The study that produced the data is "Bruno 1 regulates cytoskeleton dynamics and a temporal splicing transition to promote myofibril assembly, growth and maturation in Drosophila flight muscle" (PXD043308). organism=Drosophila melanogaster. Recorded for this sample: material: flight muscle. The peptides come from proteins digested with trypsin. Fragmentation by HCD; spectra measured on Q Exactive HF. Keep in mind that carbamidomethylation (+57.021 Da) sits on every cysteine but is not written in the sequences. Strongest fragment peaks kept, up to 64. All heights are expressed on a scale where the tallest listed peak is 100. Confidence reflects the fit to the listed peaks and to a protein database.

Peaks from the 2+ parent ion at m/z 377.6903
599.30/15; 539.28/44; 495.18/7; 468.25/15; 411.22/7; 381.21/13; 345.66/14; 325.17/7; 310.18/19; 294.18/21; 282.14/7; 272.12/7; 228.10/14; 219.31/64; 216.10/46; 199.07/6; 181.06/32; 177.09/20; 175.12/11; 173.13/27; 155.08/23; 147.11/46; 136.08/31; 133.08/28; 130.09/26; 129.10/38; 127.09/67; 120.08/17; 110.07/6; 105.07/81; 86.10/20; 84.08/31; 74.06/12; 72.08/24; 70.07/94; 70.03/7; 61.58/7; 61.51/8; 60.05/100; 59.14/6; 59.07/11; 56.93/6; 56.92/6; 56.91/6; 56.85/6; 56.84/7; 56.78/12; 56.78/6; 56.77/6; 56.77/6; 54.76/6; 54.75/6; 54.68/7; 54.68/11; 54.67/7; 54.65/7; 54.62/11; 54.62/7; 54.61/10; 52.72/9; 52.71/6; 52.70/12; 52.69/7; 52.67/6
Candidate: SQASSFK - 99%
Modified residues: none; Intensity explained: 33%; Backbone bonds with an ion: 5 of 6; Source protein: Microsomal triacylglycerol transfer protein (Mtp, Q9VIH3); Location: 644-650; Neutral mass: 753.366 Da; Residues the ladder does not order: S1-Q2
Assigned peaks:
ion	m/z
a1	60.05
immonium K-NH3	84.08
immonium F	120.08
y1-H2O	129.10
y1-NH3	130.09
y1	147.11
b2-NH3	199.07
b2	216.10
y2	294.18
y6-H2O++	325.17
y3	381.21
y4	468.25
y5	539.28